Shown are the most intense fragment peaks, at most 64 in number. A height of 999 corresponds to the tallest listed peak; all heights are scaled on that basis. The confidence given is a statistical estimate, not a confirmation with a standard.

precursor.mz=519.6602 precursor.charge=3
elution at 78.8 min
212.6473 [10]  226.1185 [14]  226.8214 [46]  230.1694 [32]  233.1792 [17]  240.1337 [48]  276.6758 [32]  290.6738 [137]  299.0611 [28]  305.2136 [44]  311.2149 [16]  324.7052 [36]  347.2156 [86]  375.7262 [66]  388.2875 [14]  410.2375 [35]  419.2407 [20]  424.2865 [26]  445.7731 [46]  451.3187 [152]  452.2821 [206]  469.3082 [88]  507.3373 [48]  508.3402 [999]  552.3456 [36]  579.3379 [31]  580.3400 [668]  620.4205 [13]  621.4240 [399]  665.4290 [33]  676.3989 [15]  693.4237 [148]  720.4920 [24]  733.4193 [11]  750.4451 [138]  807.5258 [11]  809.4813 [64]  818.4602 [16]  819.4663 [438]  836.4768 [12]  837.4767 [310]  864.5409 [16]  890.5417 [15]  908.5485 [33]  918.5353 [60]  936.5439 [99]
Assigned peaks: 305.21 [tag ion]; 311.21 [y3++]; 424.29 [a1]; 451.32 [y1]; 452.28 [b1]; 508.34 [y2]; 552.35 [a2]; 580.34 [b2]; 621.42 [y3]; 665.43 [a3]; 676.40 [b3-NH3]; 693.42 [b3]; 720.49 [y4]; 733.42 [b4-NH3]; 750.45 [b4]; 807.53 [y5]; 809.48 [a5]; 819.47 [b5-H2O]; 837.48 [b5]; 864.54 [y6]; 908.55 [a6]; 918.54 [b6-H2O]; 936.54 [b6]
Assignment: (+304.21)-FQIGSVIGK(+304.21)
Conf.: 99%
Alternative assignments: none close
PTMs: a TMTpro tag on the N-terminus and a TMTpro tag on K9 | Monoisotopic mass: 1555.9583 Da | Error: +0.3 ppm | Matched intensity: 82% | Cleavages seen: 8 of 8 | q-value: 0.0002 | Species: Bdellovibrio bacteriovorus

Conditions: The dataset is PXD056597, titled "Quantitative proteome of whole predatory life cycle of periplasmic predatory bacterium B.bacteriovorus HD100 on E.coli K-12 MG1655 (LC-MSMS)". The origin of the sample is Bdellovibrio bacteriovorus HD100. Proteolysis: trypsin. Measurements were performed with Orbitrap Fusion Lumos as the instrument.